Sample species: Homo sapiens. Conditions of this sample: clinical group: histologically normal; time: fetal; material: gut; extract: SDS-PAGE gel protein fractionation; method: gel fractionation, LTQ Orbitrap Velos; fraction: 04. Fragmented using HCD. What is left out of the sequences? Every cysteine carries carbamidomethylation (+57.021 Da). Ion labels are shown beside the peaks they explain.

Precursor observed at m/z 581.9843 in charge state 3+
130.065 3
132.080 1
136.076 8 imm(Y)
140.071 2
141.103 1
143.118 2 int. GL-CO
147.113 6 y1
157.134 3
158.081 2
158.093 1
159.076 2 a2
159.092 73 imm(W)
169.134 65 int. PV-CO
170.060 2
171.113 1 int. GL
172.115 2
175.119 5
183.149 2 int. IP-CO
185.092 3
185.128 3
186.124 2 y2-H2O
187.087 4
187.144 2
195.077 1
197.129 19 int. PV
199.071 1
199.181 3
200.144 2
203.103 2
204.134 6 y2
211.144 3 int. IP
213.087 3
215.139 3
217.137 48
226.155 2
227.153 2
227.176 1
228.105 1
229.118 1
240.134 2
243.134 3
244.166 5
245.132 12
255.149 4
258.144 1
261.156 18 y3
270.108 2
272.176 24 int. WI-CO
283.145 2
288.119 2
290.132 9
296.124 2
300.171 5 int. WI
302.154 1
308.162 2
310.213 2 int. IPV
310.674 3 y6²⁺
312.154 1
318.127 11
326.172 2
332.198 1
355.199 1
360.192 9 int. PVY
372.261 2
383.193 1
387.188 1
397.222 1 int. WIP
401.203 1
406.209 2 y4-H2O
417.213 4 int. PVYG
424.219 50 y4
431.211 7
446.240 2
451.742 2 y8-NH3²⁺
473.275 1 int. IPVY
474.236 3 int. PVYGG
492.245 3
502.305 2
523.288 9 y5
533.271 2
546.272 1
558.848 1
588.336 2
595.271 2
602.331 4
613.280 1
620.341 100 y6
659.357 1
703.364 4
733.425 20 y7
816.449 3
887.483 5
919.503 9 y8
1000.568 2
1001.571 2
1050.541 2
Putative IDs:
1) EGLHKLM(+15.99)WIPVYGGK (prob. 0.90)
Formula: C82H126N20O20S
Matched intensity: 67%
Cleavages seen: 8 of 14
Organism: Homo sapiens